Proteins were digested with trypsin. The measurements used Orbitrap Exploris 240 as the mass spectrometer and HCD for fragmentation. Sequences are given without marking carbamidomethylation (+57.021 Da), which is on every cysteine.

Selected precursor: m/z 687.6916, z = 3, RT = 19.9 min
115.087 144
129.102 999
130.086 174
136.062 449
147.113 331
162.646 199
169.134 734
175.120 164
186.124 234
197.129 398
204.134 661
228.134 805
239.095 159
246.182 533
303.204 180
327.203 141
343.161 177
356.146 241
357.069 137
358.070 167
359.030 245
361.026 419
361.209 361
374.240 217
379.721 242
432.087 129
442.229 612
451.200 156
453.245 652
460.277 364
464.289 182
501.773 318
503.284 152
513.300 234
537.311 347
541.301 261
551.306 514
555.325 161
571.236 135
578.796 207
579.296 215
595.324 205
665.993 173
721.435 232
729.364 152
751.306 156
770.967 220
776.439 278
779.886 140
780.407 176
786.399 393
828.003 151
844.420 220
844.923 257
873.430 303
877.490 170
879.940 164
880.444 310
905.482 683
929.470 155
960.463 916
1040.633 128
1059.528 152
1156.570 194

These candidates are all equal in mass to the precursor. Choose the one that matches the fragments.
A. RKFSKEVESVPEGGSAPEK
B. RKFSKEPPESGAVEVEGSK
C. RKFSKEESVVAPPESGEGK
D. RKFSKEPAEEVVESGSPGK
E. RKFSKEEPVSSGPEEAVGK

E

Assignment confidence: confident
Marked peaks: 147.11 is y1 | 204.13 is y2 | 303.20 is y3 | 374.24 is y4 | 503.28 is y5 | 786.40 is y8 | 873.43 is y9 | 960.46 is y10 | 1059.53 is y11 | 1156.57 is y12 | 578.80 is y12^2 | 776.44 is b6 | 905.48 is b7 | 453.25 is b7^2 | 501.77 is b8^2 | 551.31 is b9^2 | 779.89 is b14^2 | 844.42 is b15^2 | 879.94 is b16^2 | 929.47 is b17^2 | 129.10 is y1-H2O | 130.09 is y1-NH3 | 186.12 is y2-H2O | 379.72 is b6-H2O^2 | 877.49 is a7 | 228.13 is internal AVG | 356.15 is internal EEP | 579.30 is y12^2+i | 844.92 is b15^2+i | 880.44 is b16^2+i